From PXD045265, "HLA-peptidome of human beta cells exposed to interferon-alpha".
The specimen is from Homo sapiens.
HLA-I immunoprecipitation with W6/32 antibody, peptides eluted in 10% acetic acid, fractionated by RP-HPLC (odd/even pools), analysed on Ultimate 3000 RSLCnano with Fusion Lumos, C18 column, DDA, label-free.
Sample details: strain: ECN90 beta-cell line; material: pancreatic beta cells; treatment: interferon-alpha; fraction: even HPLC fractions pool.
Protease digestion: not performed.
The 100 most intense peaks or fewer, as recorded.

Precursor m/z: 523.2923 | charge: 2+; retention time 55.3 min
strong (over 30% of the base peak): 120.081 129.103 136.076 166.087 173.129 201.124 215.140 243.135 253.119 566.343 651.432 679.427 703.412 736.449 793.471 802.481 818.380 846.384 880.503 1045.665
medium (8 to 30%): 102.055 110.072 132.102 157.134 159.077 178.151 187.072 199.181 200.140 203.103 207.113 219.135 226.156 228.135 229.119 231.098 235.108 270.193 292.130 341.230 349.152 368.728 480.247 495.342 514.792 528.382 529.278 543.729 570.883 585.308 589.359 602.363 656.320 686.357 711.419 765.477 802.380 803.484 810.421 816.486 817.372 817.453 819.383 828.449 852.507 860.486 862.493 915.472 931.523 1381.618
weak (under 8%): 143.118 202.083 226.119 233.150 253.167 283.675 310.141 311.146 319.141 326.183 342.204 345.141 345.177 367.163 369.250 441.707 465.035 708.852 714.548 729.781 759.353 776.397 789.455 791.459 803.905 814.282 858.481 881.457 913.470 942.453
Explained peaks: 120.081 imm(F), 166.087 y1, 202.083 GGS internal, 228.135 IGG internal, 235.108 y2-H2O, 253.119 y2, 253.167 b2-NH3, 270.193 b2, 283.675 b5²⁺, 292.130 y3-H2O, 310.141 y3, 341.230 b3, 349.152 y4-H2O, 367.163 y4, 368.728 b7²⁺, 480.247 y5, 566.343 b5, 651.432 a6, 679.427 b6, 736.449 b7, 765.477 a8, 776.397 y8, 793.471 b8, 852.507 a9, 862.493 b9-H2O, 880.503 b9, 915.472 y9-NH3
Possible identities:
  IRAPQIGGSF (very strong, 99%)
Modifications: none
Calculated monoisotopic mass: 1044.5716 Da
Mass error: -1.5 ppm
Intensity explained: 37%
Bond coverage: 7 of 9
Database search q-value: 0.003
From protein: Mitochondrial import inner membrane translocase subunit Tim17-B (TIMM17B, O60830)
Observed mass: 1044.570 Da
Probably co-isolated: TENLEKISI [z=2] - 132.102 y1, 219.135 y2, 231.098 b2, 345.141 b3, 589.359 y5, 816.486 y7, 828.449 b7